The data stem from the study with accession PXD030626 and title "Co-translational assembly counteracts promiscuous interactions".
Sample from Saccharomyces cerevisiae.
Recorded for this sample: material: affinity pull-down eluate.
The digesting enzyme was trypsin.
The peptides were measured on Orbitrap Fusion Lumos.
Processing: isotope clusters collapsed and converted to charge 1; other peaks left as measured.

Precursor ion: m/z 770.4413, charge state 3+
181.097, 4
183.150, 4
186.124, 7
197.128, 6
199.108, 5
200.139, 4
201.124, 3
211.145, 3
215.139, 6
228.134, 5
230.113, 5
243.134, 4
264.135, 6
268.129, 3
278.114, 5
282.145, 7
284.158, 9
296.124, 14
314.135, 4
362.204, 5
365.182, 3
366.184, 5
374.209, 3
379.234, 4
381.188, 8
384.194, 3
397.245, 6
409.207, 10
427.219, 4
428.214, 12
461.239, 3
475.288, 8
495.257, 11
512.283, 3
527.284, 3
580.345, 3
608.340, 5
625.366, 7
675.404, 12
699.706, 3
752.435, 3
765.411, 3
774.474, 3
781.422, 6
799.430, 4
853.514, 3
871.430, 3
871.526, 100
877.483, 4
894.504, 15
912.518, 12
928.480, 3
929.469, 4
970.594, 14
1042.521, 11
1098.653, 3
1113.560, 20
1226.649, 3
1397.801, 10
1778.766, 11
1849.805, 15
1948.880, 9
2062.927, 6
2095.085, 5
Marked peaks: 181.097 is int(PT-H2O) | 183.150 is int(LP-CO) | 197.128 is int(VP) | 199.108 is int(PT) | 200.139 is int(NL-CO) | 201.124 is int(IS) | 211.145 is int(LP) | 215.139 is int(LT) | 228.134 is int(NL) | 230.113 is int(TQ) | 268.129 is b3-NH3 | 284.158 is int(PVS) | 362.204 is y3 | 381.188 is b4-H2O | 397.245 is int(PVSI) | 428.214 is int(PTTQ) | 475.288 is y4 | 495.257 is b5-NH3 | 512.283 is b5 | 527.284 is int(PTTQV) | 608.340 is b6-NH3 | 625.366 is b6 | 675.404 is y6 | 774.474 is y7 | 781.422 is b8-H2O | 799.430 is b8 | 853.514 is y8-H2O | 871.526 is y8 | 894.504 is b9-H2O | 912.518 is b9 | 970.594 is y9 | 1098.653 is y10 | 1397.801 is y13
Candidate: QGVNLISSLPTTQVPVSILTNK
Conf.: 0.99
Formula: C102H177N27O33
Matched intensity: 62%
Backbone bonds with an ion: 11 of 21
Source protein: Coenzyme A biosynthesis protein 3 (CAB3, P36076)
Organism: Saccharomyces cerevisiae
Measured neutral mass: 2308.302 Da